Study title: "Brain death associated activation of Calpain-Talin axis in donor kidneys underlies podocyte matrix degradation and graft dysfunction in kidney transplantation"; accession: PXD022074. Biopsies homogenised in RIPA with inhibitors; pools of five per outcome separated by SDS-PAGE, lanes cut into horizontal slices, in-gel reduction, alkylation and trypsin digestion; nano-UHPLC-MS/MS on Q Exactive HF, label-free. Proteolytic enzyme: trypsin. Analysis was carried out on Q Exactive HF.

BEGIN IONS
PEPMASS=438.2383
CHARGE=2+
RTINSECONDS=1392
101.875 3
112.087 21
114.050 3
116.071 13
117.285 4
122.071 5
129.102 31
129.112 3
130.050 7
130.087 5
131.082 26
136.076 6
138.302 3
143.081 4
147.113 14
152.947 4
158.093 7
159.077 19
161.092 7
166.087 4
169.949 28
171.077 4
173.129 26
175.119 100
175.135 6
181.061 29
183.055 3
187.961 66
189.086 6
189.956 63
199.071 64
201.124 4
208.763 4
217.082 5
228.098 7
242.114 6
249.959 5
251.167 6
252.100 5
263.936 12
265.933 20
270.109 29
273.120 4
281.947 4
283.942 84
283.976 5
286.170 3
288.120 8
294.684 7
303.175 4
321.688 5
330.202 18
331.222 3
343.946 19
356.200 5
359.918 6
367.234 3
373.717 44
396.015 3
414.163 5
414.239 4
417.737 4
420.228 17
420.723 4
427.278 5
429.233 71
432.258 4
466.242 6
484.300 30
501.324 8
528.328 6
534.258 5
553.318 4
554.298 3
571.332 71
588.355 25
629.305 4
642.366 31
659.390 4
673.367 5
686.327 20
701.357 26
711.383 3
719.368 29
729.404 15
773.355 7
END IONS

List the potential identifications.
(ac)-SSASGLRR (99%)

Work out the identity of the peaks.
175.119 -> y1 +R; 331.222 -> y2 +R; 501.324 -> y4 +GL; 251.167 -> y4^2; 588.355 -> y5 +S; 294.684 -> y5^2; 659.390 -> y6 +A; 330.202 -> y6^2; 373.717 -> y7^2 +S; 130.050 -> b1 +(ac)-S; 217.082 -> b2 +S; 288.120 -> b3 +A; 701.357 -> b7; 158.093 -> y1-NH3; 427.278 -> y3-NH3; 484.300 -> y4-NH3; 571.332 -> y5-NH3; 286.170 -> y5-NH3^2; 642.366 -> y6-NH3; 321.688 -> y6-NH3^2; 729.404 -> y7-NH3; 199.071 -> b2-H2O; 270.109 -> b3-H2O; 414.163 -> b5-H2O; 189.086 -> a2; 673.367 -> a7; 429.233 -> parent-H2O^2; 131.082 -> internal SA-CO; 159.077 -> internal SA; 112.087 -> imm. R-NH3